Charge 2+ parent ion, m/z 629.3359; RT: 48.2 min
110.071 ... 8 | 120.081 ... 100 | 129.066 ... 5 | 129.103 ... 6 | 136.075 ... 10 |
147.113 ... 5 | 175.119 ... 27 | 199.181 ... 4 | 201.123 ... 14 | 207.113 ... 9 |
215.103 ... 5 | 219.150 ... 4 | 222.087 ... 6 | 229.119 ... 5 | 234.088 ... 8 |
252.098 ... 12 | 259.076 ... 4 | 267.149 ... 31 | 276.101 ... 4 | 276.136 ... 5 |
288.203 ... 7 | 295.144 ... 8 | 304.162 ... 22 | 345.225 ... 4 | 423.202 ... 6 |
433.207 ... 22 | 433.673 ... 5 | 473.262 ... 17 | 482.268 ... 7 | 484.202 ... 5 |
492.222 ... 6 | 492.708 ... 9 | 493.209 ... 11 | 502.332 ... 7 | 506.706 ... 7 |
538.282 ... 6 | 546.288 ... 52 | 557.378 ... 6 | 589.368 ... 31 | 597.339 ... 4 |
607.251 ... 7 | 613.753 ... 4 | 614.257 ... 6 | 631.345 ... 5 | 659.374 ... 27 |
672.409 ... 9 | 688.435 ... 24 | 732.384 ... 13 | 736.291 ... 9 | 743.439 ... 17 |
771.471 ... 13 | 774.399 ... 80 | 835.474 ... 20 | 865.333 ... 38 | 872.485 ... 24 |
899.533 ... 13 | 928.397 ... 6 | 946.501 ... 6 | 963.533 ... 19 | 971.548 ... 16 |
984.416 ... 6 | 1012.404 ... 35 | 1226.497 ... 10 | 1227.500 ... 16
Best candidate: FFQM(+15.99)VSTIIR (99%)
Molecular formula: C58H92N14O15S
Mass error: -1.2 ppm
Intensity explained: 36%
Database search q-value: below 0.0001
Ions assigned:
| m/z | ion |
|---|---|
| 175.119 | y1 |
| 288.203 | y2 |
| 502.332 | y4 |
| 589.368 | y5 |
| 688.435 | y6 |
| 835.474 | y7 |
| 963.533 | y8 |
| 482.268 | y8^2 |
| 295.144 | b2 |
| 423.202 | b3 |
| 771.471 | y7-64 |
| 899.533 | y8-64 |
| 946.501 | y8-17 |
| 473.262 | y8-18^2 |
| 267.149 | a2 |
| 597.339 | precursor-64^2 |
| 120.081 | imm F |
Probable second peptide in the scan: AGPEHDEEFVDILEER/3 at m/z 628.96, with b2 129.066, y2 304.162, y3 433.207, b5 492.222, y4 546.288, b6 607.251, y5 659.374, b7 736.291, y6 774.399, b8 865.333, b9 1012.404, b11 1226.497

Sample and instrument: The specimen is from Scophthalmus maximus. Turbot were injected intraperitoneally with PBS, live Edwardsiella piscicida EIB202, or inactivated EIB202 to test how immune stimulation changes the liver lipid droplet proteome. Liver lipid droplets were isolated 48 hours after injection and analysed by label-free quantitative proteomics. Conditions of this sample: material: liver lipid droplets; time: 48 hours post-injection; treatment: PBS injection (control). enzyme=trypsin. Fragmentation was carried out by HCD, with Q Exactive HF as the instrument.